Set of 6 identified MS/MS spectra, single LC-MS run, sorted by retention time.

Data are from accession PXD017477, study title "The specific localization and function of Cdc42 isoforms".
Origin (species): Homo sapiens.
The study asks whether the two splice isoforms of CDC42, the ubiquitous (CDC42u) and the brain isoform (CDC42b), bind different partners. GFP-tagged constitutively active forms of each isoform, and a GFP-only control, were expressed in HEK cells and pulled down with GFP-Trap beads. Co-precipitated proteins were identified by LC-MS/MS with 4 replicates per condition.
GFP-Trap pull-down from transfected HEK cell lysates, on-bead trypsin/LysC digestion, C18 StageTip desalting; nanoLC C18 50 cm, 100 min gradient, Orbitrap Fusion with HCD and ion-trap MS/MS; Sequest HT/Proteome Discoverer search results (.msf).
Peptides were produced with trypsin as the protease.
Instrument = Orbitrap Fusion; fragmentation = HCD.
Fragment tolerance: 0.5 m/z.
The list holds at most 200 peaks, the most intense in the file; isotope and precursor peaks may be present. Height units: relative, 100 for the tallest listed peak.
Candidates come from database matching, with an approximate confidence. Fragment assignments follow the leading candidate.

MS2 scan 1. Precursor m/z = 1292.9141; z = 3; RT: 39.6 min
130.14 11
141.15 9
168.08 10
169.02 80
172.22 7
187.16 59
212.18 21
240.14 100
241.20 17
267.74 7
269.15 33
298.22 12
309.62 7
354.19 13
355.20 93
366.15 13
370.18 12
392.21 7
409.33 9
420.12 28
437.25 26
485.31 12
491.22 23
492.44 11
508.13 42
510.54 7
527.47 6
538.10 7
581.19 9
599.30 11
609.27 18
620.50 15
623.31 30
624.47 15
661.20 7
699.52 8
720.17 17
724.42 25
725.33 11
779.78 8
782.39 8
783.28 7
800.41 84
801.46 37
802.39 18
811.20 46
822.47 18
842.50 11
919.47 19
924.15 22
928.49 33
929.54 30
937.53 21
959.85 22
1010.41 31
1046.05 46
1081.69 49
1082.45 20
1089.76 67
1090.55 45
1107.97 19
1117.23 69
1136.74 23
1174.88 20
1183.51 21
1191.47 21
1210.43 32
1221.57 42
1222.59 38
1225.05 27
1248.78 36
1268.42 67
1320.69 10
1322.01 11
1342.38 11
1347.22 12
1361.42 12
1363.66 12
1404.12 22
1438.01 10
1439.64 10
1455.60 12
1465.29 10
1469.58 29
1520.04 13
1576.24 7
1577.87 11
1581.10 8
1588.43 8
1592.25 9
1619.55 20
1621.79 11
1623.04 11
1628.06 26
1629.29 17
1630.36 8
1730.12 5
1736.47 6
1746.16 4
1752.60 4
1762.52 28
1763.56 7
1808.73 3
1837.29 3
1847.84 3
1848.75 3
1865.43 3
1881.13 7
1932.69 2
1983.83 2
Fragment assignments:
- 240.14: y3-H2O
- 355.20: y4
- 800.41: b8
- 169.02: y2-H2O
- 1117.23: b22 2+
- 1268.42: b25 2+
- 187.16: y2
- 1081.69: b21 2+
- 811.20: b15 2+
- 1046.05: b20 2+
- 508.13: y6-H2O
- 801.46: b8 13C
- 1010.41: b19 2+
- 623.31: y7
- 1469.58: b29 2+
- 1628.06: b32 2+
- 724.42: y8
- 1404.12: b28 2+
- 959.85: b18 2+
- 822.47: y9-NH3
- 624.47: y7 13C
- 354.19: b4-NH3
- 1520.04: b30 2+
- 485.31: b5
- 1342.38: y14
- 725.33: y8 13C
- 1621.79: b15
- 1439.64: y15-NH3
- 782.39: b8-H2O
- 1848.75: b17 13C
- 1847.84: b17
- 1808.73: y37-H2O 2+
Call: KNAGNAEDPHTETQQPEATAAATSNPSSMTDTPGNPAAP (prob. 0.90)
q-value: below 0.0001 | Species: Homo sapiens

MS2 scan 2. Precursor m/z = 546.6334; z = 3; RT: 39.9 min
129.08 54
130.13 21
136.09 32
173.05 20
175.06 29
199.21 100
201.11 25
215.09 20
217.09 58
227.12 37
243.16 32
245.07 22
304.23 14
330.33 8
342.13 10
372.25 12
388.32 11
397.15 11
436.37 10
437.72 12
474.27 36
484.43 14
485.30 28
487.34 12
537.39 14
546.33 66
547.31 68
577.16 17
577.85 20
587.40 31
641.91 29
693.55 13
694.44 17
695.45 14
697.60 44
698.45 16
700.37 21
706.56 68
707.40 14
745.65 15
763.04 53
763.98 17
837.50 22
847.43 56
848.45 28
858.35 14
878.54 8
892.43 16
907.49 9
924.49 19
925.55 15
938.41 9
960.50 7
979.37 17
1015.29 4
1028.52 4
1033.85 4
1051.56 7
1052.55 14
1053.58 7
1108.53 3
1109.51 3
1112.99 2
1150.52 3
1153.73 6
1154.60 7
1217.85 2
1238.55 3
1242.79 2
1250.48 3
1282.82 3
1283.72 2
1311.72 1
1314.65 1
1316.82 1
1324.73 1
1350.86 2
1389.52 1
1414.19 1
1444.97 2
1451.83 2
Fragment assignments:
- 199.21: a2
- 706.56: y12 2+
- 763.04: y13 2+
- 697.60: y12-H2O 2+
- 227.12: b2
- 474.27: y4
- 243.16: b4 2+
- 587.40: y5
- 175.06: y1
- 641.91: y11 2+
- 485.30: b4
- 837.50: y7
- 700.37: y6
- 924.49: y8
- 577.16: y10 2+
- 1052.55: y9
- 304.23: y2
- 907.49: y8-NH3
- 938.41: b8
- 1051.56: b9
- 1053.58: y9 13C
- 1153.73: y10
- 1282.82: y11
- 1283.72: y11 13C
Call: ILEETQSHLIAVER (prob. 0.99)
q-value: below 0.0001 | Species: Homo sapiens

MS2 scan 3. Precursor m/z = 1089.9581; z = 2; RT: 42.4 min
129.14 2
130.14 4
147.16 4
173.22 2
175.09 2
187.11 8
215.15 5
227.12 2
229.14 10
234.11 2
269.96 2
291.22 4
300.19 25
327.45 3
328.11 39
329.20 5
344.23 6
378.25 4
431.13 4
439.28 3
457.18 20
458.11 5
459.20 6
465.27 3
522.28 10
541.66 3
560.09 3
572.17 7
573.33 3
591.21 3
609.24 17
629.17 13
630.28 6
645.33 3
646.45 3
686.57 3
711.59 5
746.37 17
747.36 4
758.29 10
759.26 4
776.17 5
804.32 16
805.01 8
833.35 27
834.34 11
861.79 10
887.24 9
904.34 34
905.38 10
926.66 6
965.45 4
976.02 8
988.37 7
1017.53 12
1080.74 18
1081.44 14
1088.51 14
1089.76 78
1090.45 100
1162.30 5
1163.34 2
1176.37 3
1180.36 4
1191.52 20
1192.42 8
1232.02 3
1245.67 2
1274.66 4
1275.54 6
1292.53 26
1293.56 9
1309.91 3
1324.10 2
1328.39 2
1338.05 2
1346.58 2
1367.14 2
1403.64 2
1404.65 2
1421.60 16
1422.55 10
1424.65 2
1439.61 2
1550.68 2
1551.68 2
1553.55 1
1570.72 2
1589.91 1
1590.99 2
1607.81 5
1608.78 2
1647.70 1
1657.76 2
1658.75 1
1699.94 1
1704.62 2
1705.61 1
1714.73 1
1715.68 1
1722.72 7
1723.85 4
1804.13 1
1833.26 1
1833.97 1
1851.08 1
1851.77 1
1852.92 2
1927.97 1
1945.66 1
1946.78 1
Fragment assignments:
- 328.11: b3
- 904.34: y10
- 833.35: y9
- 1292.53: y14
- 300.19: a3
- 457.18: b4
- 1191.52: y13
- 1080.74: parent-H2O 2+
- 609.24: y7
- 746.37: y8
- 1421.60: y15
- 804.32: y17 2+
- 629.17: b6
- 1017.53: y11
- 834.34: y9 13C
- 758.29: b7
- 905.38: y10 13C
- 1422.55: y15 13C
- 522.28: y6
- 229.14: b2
- 861.79: y18 2+
- 887.24: b8
- 1293.56: y14 13C
- 976.02: y20 2+
- 1192.42: y13 13C
- 988.37: b9
- 1722.72: y18
- 572.17: b5
- 926.66: y19 2+
- 630.28: b6 13C
- 1607.81: y17
- 711.59: y15 2+
- 458.11: b4 13C
- 1162.30: b11
- 1723.85: y18 13C
- 378.25: y4
- 147.16: y1
- 291.22: y3
- 130.14: y1-NH3
- 747.36: y8 13C
- 759.26: b7 13C
- 573.33: b5 13C
- 465.27: y5
- 591.21: y7-H2O
- 439.28: b4-H2O
- 1163.34: b11 13C
- 234.11: y2
- 1608.78: y17 13C
- 129.14: y1-H2O
- 1570.72: b15
- 1404.65: y15-NH3
- 1657.76: b16
- 1403.64: y15-H2O
- 1346.58: b13
- 1551.68: y16 13C
- 1550.68: y16
- 1704.62: y18-H2O
- 1328.39: b13-H2O
- 1553.55: b15-NH3
- 1851.77: y19
- 1658.75: b16 13C
- 1715.68: b17 13C
- 1714.73: b17
- 1946.78: b20 13C
- 1945.66: b20
Call: [+42.0106]-ADVEDGEETCALASHSGSSGSK (prob. 0.90)
Species: Homo sapiens

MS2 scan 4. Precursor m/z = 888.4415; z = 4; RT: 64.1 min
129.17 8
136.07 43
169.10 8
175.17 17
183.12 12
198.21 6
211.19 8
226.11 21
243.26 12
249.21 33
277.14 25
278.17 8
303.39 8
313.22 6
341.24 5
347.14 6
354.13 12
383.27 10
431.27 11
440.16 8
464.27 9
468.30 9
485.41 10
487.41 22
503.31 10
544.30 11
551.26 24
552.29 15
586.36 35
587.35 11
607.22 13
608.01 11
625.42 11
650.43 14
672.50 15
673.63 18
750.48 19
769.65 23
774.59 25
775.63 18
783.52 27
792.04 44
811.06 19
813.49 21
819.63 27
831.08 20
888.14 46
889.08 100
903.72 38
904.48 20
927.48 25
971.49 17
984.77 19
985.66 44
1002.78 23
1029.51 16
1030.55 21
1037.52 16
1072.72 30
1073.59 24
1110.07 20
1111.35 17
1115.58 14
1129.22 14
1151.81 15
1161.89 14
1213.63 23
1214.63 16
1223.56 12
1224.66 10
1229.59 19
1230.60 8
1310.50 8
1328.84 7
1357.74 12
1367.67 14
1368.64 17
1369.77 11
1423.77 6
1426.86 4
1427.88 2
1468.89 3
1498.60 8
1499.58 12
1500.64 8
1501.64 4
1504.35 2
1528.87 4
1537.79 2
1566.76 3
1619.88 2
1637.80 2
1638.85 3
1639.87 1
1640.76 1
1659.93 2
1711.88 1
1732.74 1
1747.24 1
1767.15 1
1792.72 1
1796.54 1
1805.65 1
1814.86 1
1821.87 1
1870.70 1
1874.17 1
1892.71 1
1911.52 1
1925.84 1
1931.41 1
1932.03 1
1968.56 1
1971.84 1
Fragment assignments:
- 792.04: y14 2+
- 136.07: immonium Y
- 903.72: b16 2+
- 819.63: b14 2+
- 927.48: y8
- 551.26: y5
- 1213.63: b10
- 1229.59: y11
- 175.17: y1
- 1214.63: b10 13C
- 650.43: y6
- 1161.89: b20 2+
- 1115.58: y10
- 607.22: b10 2+
- 1357.74: y12
- 485.41: b8 2+
- 464.27: y4
- 1230.60: y11 13C
- 1310.50: b11
- 1423.77: b12
- 1619.88: b14-H2O
- 1637.80: b14
Call: VNPSDRYHLMPIITPAYPQQNSTYNVSTSTR (prob. 0.98)
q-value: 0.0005 | Species: Homo sapiens

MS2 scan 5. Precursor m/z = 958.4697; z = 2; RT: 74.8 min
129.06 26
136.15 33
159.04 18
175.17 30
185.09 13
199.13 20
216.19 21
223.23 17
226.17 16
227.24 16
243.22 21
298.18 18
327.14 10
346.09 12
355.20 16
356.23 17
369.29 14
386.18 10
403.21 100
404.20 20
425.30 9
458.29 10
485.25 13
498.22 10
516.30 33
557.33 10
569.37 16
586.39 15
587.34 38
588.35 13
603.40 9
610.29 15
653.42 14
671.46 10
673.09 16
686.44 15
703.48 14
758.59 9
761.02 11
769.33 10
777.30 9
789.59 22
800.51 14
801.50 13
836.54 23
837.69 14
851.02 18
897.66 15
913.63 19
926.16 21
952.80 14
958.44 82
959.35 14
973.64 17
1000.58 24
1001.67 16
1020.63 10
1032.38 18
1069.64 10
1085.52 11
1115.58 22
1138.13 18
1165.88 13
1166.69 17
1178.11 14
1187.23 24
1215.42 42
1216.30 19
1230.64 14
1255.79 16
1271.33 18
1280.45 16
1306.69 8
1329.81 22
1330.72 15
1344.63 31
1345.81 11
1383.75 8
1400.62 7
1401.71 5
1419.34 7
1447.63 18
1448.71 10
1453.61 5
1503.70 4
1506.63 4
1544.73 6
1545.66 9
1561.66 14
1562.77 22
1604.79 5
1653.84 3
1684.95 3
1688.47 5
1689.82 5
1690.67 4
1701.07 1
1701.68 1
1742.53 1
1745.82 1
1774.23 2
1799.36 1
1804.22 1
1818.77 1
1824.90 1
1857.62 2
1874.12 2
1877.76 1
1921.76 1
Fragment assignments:
- 403.21: y3
- 587.34: y5
- 516.30: y4
- 1344.63: y12
- 175.17: y1
- 1000.58: y9
- 1115.58: y10
- 404.20: y3 13C
- 199.13: a2
- 913.63: y8
- 1447.63: y13
- 355.20: b3
- 569.37: y5-H2O
- 1001.67: y9 13C
- 673.09: y12 2+
- 686.44: y6
- 1561.66: y14
- 1230.64: y11
- 800.51: y7
- 588.35: y5 13C
- 1345.81: y12 13C
- 386.18: y3-NH3
- 1448.71: y13 13C
- 498.22: y4-H2O
- 1400.62: b13
- 1544.73: y14-NH3
- 1401.71: b13 13C
- 1689.82: y15
- 1690.67: y15 13C
Call: LLQNCNDDSLNVALPMR (prob. 0.90)
Species: Homo sapiens

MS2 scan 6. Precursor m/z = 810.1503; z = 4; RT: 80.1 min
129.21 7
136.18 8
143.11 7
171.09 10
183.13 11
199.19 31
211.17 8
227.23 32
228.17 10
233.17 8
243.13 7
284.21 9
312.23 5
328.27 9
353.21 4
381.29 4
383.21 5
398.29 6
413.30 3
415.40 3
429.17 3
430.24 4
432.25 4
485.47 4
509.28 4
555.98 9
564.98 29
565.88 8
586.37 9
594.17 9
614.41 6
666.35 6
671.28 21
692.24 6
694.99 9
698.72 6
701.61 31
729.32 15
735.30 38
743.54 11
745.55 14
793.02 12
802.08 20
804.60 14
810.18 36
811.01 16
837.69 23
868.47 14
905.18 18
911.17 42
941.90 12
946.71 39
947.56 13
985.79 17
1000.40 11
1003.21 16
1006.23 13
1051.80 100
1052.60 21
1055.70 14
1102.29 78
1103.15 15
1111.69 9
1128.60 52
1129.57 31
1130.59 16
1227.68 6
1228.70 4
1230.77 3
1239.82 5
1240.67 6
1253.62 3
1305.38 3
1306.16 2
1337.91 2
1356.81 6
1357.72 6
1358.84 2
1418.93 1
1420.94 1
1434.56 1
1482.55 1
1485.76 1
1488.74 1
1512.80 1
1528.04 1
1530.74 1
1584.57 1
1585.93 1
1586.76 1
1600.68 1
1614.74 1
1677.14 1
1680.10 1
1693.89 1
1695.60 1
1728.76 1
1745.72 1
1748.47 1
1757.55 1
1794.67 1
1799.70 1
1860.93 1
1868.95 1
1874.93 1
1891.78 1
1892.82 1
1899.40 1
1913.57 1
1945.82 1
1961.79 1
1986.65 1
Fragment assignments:
- 1102.29: y19-H2O 2+
- 1128.60: y10
- 735.30: y19-H2O 3+
- 1129.57: y10 13C
- 564.98: y10 2+
- 671.28: b18 3+
- 905.18: y24 3+
- 985.79: y26 3+
- 868.47: y8
- 1055.70: b19 2+
- 1006.23: b18 2+
- 1000.40: b10-NH3
- 171.09: b2
- 284.21: b3
- 136.18: immonium Y
- 143.11: a2
- 129.21: y1-H2O
- 666.35: y6
- 398.29: b4
- 614.41: y11 2+
- 1239.82: y22 2+
- 381.29: b4-NH3
- 432.25: y4
- 1230.77: y22-H2O 2+
- 1305.38: y23 2+
Call: LGLNQCMSGIINHEAYHEVPYTTSFTLAK (prob. 0.90)
Species: Homo sapiens